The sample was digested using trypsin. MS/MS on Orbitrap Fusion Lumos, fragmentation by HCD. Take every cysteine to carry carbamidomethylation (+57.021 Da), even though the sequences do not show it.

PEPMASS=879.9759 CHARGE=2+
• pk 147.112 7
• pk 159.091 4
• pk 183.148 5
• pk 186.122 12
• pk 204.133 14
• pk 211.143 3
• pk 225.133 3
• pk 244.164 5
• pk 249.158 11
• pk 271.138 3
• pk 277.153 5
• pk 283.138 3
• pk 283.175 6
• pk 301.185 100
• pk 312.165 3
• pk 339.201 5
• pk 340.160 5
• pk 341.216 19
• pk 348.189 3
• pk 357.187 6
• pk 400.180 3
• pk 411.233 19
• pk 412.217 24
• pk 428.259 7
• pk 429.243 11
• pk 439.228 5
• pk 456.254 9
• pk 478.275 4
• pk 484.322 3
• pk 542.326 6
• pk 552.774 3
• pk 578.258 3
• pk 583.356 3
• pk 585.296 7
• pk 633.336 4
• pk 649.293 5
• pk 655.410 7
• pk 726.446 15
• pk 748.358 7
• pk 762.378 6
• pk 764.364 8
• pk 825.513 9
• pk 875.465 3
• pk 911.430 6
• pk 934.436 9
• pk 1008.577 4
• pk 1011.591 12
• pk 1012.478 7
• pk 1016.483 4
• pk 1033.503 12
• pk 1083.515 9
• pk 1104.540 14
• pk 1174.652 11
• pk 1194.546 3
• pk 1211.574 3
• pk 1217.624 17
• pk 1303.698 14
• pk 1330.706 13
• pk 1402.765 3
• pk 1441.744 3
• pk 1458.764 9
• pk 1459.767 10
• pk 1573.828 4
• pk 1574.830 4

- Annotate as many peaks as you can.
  {"y1 +K": 147.11, "y2 +G": 204.13, "y3 +P": 301.19, "y4 +Q": 429.24, "y5 +I": 542.33, "y6 +L": 655.41, "y7 +A": 726.45, "y8 +V": 825.51, "y9 +W": 1011.59, "y10 +Y": 1174.65, "y11 +E": 1303.70, "y12 +V": 1402.77, "y14 +GN": 1573.83, "b2 +GK": 186.12, "b4 +GN": 357.19, "b5 +V": 456.25, "b6 +E": 585.30, "b7 +Y": 748.36, "b8 +W": 934.44, "b9 +V": 1033.50, "b10 +A": 1104.54, "b10++": 552.77, "b11 +L": 1217.62, "b12 +I": 1330.71, "b13 +Q": 1458.76, "y3-H2O": 283.18, "y4-H2O": 411.23, "y4-NH3": 412.22, "b3-H2O": 225.13, "b4-NH3": 340.16, "b5-NH3": 439.23, "b9-NH3": 1016.48, "b13-NH3": 1441.74, "a5": 428.26, "internal GNV": 271.14, "internal QPG": 283.14, "internal IQP": 339.20, "internal GNVE": 400.18, "internal VEYW": 578.26, "imm(W)": 159.09, "b13 isotope": 1459.77, "y14 isotope": 1574.83}

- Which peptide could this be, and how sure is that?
  #1 GKGNVEYWVALIQPGK, near certain

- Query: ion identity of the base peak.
  Ion y3 is the peak at m/z 301.185: the last 3 residues (PGK), charge 1+.

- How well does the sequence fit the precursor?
  The mass error is -5.2 ppm, as the calculated m/z is 879.9805.

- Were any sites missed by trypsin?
  Missed cleavage count: 1; located after K2.